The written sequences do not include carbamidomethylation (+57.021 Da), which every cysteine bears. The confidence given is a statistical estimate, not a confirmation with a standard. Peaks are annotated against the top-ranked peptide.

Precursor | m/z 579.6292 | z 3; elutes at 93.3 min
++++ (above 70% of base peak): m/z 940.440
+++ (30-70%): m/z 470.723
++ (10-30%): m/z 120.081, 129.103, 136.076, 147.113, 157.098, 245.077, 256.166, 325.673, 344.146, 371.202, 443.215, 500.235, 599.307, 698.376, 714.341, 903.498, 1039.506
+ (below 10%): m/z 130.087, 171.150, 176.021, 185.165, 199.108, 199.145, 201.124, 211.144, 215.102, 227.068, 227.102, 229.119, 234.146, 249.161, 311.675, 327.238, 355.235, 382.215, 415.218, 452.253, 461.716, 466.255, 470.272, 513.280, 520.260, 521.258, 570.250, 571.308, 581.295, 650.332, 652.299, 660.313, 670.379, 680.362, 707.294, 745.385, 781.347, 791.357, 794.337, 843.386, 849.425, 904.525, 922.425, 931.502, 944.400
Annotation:
129.103  a2
130.087  y1-NH3
147.113  y1
157.098  b2
171.150  int(VV-CO)
199.108  int(PE-CO)
199.145  int(VV)
201.124  int(EV-CO)
215.102  int(VD)
227.068  int(DE-H2O)
227.102  int(PE)
229.119  int(EV)
234.146  y2
245.077  int(DE)
256.166  b3
327.238  a4
344.146  int(VDE)
355.235  b4
371.202  y3
443.215  int(VVDE)
452.253  b5-H2O
461.716  y8-H2O++
470.272  y4
470.723  y8++
520.260  y9++
571.308  a6
581.295  b6-H2O
599.307  b6
670.379  a7
680.362  b7-H2O
698.376  b7
714.341  y6
843.386  y7
922.425  y8-H2O
940.440  y8
1039.506  y9
Peptide matches:
1. VGVVDEVVPEDQ(+0.98)VHSK: fairly confident, 95%
Mods: deamidation on Q12
Molecular formula: C75H121N19O28
Explained intensity: 70%
From protein: Enoyl-CoA delta isomerase 1, mitochondrial (Eci1, P42125)
Residues: 207-222
Protein's organism: Mus musculus
Observed mass: 1735.866 Da
Order not fixed by the main ion series: V1-G2, D5-E6, D11-Q12

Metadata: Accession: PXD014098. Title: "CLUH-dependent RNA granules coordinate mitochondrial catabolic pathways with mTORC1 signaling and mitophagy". The origin of the sample is Mus musculus. Sample conditions: material: primary hepatocytes; genotype: liver-specific Cluh knockout. For digestion, trypsin was used. Instrument: Q Exactive; fragmentation: HCD.